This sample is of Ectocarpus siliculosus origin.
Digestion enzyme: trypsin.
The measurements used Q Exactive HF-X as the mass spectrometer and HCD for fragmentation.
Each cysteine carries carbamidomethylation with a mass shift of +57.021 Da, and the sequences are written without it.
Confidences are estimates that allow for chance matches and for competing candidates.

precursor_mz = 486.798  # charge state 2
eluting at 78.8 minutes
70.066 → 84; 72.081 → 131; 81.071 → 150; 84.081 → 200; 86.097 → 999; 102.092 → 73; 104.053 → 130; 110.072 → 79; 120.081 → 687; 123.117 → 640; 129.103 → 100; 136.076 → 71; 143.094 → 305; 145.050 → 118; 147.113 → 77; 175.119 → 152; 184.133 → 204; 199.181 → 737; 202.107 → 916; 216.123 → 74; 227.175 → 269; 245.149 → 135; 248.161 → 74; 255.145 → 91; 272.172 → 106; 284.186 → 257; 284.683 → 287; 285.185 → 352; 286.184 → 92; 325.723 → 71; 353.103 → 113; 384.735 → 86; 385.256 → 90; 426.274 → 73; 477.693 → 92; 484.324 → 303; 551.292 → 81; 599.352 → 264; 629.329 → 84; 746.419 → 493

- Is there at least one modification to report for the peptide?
  None.

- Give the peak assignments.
  y1 +R = 175.119, y2 +P = 272.172, y3 +L = 385.256, y4 +V = 484.324, y5 +D = 599.352, y6 +F = 746.419, b2 +LL = 227.175, y2-NH3 = 255.145, a2 = 199.181, immonium P = 70.066, immonium V = 72.081, immonium L/I = 86.097, immonium F = 120.081

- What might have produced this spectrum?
  LLFDVLPR
Reliability: confident, 99%

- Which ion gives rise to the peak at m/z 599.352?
  m/z 599.352 is due to y5, that is, the last 5 residues (DVLPR), charge 1+.

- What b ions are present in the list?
  b2.

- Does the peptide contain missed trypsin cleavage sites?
  The peptide contains none.